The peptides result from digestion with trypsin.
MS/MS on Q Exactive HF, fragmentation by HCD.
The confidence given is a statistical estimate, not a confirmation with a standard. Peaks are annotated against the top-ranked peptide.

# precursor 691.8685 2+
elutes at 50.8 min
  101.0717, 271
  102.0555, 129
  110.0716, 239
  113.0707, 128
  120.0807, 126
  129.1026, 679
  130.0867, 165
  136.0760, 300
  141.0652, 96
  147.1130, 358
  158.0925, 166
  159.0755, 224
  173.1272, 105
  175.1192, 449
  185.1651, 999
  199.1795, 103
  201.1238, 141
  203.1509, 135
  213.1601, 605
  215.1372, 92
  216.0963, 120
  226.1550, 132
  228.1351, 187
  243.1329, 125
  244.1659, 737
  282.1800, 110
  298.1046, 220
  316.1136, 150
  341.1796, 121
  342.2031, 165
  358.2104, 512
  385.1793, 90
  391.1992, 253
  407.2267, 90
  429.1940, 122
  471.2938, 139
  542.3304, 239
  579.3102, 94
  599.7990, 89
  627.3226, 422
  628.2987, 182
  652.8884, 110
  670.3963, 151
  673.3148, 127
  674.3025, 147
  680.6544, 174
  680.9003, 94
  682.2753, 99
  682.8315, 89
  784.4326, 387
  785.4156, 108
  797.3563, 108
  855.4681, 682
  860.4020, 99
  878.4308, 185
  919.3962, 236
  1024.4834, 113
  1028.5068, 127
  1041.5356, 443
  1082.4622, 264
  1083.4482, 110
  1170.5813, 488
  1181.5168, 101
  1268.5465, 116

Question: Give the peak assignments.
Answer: y(1) at 147.1130, y(2) at 244.1659, y(3) at 358.2104, y(4) at 471.2938, y(5) at 542.3304, y(6) at 670.3963, y(7) at 784.4326, y(8) at 855.4681, y(9) at 1041.5356, y(10) at 1170.5813, b(2) at 213.1601, b(3) at 342.2031, y(1)-H2O at 129.1026, y(1)-NH3 at 130.0867, y(2)-H2O at 226.1550, y(3)-NH3 at 341.1796, a(2) at 185.1651, internal LE-CO at 215.1372, internal IN at 228.1351, internal LE at 243.1329, internal EE[+57.0215]-H2O at 298.1046, internal EE[+57.0215] at 316.1136, imm Q at 101.0717, imm E at 102.0555

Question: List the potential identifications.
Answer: {"VLEE[+57.0215]ANQAINPK": 0.90}

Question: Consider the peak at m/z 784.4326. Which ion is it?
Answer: mz=784.4326; ion=y(7); description=the last 7 residues (NQAINPK), charge 1+

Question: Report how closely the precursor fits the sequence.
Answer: Taking 691.8673 as the calculated m/z, the error equals +1.7 ppm.